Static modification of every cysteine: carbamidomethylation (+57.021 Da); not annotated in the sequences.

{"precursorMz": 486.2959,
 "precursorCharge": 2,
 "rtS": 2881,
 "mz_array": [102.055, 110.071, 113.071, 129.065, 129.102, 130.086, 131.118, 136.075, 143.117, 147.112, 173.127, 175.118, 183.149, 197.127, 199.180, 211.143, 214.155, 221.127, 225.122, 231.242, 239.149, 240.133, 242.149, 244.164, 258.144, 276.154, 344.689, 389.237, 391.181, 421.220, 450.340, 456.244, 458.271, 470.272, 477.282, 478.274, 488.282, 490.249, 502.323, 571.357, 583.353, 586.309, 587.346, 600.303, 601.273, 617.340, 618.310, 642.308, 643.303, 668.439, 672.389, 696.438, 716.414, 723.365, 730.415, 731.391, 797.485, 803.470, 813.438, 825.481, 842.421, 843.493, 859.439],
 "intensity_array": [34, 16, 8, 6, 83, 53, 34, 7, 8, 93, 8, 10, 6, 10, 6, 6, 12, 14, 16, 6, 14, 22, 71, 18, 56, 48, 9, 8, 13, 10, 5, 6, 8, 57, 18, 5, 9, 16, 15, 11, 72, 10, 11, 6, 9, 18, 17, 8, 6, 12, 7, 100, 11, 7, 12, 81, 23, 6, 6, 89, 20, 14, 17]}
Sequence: VRVDILEK
Match probability: 0.99
Calculated mass: 970.5811 Da
Error: -4.0 ppm
Intensity explained: 56%
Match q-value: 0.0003
Peak identities: 102.055 imm E, 129.102 y1-H2O, 130.086 y1-NH3, 147.112 y1, 239.149 b2-NH3, 258.144 y2-H2O, 276.154 y2, 389.237 y3, 470.272 b4, 502.323 y4, 583.353 b5, 617.340 y5, 668.439 a6, 696.438 b6, 716.414 y6, 797.485 a7, 825.481 b7
Likely interfering peptide: KTEAPDPEVEALR, 3+, precursor 485.59. Ions: 175.118 y1, 488.282 y4, 587.346 y5, 642.308 b6, 813.438 y7

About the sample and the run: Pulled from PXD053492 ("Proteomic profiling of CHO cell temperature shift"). Species of origin: Cricetulus griseus. Sample conditions: strain: CHO-K1 (monoclonal antibody producing); material: cells; medium: SFM-II; treatment: temperature shift to 31 °C. Proteins were subjected to digestion with trypsin. Spectra were recorded on Orbitrap Eclipse using HCD fragmentation.